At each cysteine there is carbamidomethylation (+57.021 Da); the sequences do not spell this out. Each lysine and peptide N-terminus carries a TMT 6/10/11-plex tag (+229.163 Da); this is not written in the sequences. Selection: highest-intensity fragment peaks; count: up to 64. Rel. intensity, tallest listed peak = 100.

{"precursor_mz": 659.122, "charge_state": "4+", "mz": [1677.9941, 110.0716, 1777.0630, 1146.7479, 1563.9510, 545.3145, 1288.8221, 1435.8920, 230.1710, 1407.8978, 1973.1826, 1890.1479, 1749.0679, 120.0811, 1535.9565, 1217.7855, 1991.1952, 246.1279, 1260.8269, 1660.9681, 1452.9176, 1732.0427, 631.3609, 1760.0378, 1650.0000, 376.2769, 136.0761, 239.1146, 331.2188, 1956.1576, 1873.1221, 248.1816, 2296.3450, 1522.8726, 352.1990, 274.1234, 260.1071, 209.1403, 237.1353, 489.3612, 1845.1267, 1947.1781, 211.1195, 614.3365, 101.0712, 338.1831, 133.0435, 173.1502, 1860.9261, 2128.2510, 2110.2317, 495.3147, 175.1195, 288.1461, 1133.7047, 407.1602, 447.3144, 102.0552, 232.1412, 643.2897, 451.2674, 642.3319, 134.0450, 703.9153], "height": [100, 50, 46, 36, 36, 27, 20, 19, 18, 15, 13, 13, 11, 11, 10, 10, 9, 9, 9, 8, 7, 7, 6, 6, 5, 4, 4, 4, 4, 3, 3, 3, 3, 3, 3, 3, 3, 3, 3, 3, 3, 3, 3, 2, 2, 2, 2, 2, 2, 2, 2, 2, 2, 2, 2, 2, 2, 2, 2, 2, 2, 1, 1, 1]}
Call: KSKDAAFQNVLTHVCLD (prob. 99%)
Chemical formula: C108[13C]12H196N27[15N]3O33S; Calculated monoisotopic mass: 2632.4615 Da; Intensity explained: 84%; Cleavages seen: 12 of 16; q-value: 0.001; From protein: Outer mitochondrial transmembrane helix translocase (ATAD1, Q8NBU5); Residues: 345-361; Protein's organism: Homo sapiens; Observed mass: 2632.459 Da; Order not shown by the fragments: K1-D4, C15-L16
Peak labels: 101.0712 (immonium Q) | 110.0716 (immonium H) | 120.0811 (immonium F) | 133.0435 (immonium C(cam)) | 134.0450 (y1) | 209.1403 (int HV-CO) | 211.1195 (int TH-CO) | 230.1710 (tag ion) | 237.1353 (int HV) | 239.1146 (int TH) | 246.1279 (int CL-CO) | 260.1071 (int VC) | 274.1234 (int CL) | 338.1831 (int THV) | 352.1990 (int LTH) | 407.1602 (y3) | 451.2674 (int VLTH) | 631.3609 (int SKDA) | 643.2897 (y5) | 1146.7479 (b4) | 1217.7855 (b5) | 1260.8269 (a6) | 1288.8221 (b6) | 1407.8978 (a7) | 1435.8920 (b7) | 1535.9565 (a8) | 1563.9510 (b8) | 1650.0000 (a9) | 1660.9681 (b9-NH3) | 1677.9941 (b9) | 1749.0679 (a10) | 1760.0378 (b10-NH3) | 1777.0630 (b10) | 1873.1221 (b11-NH3) | 1890.1479 (b11) | 1973.1826 (b12-H2O) | 1991.1952 (b12) | 2110.2317 (b13-H2O) | 2128.2510 (b13)

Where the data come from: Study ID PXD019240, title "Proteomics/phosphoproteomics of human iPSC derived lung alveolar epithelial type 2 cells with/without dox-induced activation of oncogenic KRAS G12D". This one is from Homo sapiens. Recorded for this sample: strain: iPSC line with NKX2-1 GFP and SFTPC tdTomato reporters; material: iPSC-derived alveolar epithelial type 2 cells; genotype: doxycycline-inducible KRAS G12D in AAVS1; extract: whole proteome; tmt mix: doxycycline vs vehicle. Digestion was done with trypsin. Data were collected on Q Exactive HF-X. Processing: isotope clusters collapsed and converted to charge 1; other peaks left as measured.